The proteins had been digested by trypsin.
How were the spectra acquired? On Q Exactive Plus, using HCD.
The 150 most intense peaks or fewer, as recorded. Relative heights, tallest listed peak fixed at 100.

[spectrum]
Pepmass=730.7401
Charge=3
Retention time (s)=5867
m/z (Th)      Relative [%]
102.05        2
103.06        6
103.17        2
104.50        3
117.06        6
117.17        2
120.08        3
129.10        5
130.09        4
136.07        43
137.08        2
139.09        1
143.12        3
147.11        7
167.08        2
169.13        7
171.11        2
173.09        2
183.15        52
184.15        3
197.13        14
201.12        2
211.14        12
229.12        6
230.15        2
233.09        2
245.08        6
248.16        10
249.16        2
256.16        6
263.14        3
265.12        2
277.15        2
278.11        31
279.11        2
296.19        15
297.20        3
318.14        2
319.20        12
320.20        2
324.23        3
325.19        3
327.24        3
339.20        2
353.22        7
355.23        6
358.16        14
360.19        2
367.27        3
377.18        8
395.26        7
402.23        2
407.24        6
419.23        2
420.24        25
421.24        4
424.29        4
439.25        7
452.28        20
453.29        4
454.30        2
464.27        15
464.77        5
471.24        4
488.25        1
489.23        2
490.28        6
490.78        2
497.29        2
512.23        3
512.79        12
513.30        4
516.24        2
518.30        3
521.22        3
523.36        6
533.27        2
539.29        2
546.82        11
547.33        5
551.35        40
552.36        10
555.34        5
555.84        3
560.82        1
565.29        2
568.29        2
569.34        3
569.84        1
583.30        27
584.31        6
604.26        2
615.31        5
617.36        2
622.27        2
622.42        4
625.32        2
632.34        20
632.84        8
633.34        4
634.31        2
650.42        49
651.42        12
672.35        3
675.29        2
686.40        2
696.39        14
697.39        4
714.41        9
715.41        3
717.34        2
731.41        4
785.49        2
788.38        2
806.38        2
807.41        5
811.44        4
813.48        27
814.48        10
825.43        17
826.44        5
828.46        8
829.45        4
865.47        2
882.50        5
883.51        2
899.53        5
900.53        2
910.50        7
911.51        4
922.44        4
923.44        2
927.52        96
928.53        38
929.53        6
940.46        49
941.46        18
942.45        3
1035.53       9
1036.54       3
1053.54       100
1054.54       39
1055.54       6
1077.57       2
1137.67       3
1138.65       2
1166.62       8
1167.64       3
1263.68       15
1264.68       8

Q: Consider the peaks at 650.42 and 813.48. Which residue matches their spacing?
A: Observed difference: 163.06. Matching residue: tyrosine (Y). Residue mass: 163.06.

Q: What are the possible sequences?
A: VPVVGVVYNPILDELYTATK (confidence 0.98)

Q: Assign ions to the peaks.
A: imm. E 102.05; y1-H2O+ 129.10; y1-NH3+ 130.09; imm. Y 136.07; imm. Y iso1 137.08; y1+ 147.11; a2+ 169.13; int. TA 173.09; int. PI-CO 183.15; int. PI-CO iso1 184.15; b2+ 197.13; int. LD-CO 201.12; int. PI 211.14; int. LD 229.12; y2-H2O+ 230.15; int. DE 245.08; y2+ 248.16; int. LY-CO 249.16; int. VVG 256.16; int. VY 263.14; int. YT 265.12; int. LY 277.15; int. YN 278.11; int. YN iso1 279.11; b3+ 296.19; b3+ iso1 297.20; y3+ 319.20; y3+ iso1 320.20; int. PIL 324.23; int. NPI 325.19; int. PVVG 353.22; int. VVGV 355.23; int. LDE 358.16; a4+ 367.27; int. VYN 377.18; b4+ 395.26; y4-H2O+ 402.23; int. GVVY 419.23; y4+ 420.24; y4+ iso1 421.24; a5+ 424.29; int. PILD 439.25; b5+ 452.28; b5+ iso1 453.29; int. YNPI 488.25; int. DELY 521.22; a6+ 523.36; b6+ 551.35; b6+ iso1 552.36; y5-H2O+ 565.29; int. PILDE 568.29; y5+ 583.30; y5+ iso1 584.31; a7+ 622.42; y11++ 632.34; y11++ iso1 632.84; y11++ iso2 633.34; b7+ 650.42; b7+ iso1 651.42; y6+ 696.39; y6+ iso1 697.39; a8+ 785.49; y7-H2O+ 807.41; b8+ 813.48; b8+ iso1 814.48; y7+ 825.43; y7+ iso1 826.44; a9+ 899.53; b9-NH3+ 910.50; b9-NH3+ iso1 911.51; y8-H2O+ 922.44; y8-H2O+ iso1 923.44; b9+ 927.52; b9+ iso1 928.53; b9+ iso2 929.53; y8+ 940.46; y8+ iso1 941.46; y9-H2O+ 1035.53; y9-H2O+ iso1 1036.54; y9+ 1053.54; y9+ iso1 1054.54; y9+ iso2 1055.54; b11+ 1137.67; y10+ 1166.62; y11+ 1263.68; y11+ iso1 1264.68

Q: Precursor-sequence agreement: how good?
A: Calculation gives m/z 730.7401, hence an error of 0.0 ppm.

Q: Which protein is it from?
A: Inositol-1-monophosphatase (Mp_1g28700, A0AAF6AVB5), residues 119 to 138 (not unique: other genes encoding it, 1).

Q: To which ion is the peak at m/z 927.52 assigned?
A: mz=927.52; ion=b9+; description=the first 9 residues (VPVVGVVYN), charge 1+

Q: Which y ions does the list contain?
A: y1, y2, y3, y4, y5, y6, y7, y8, y9, y10 and y11.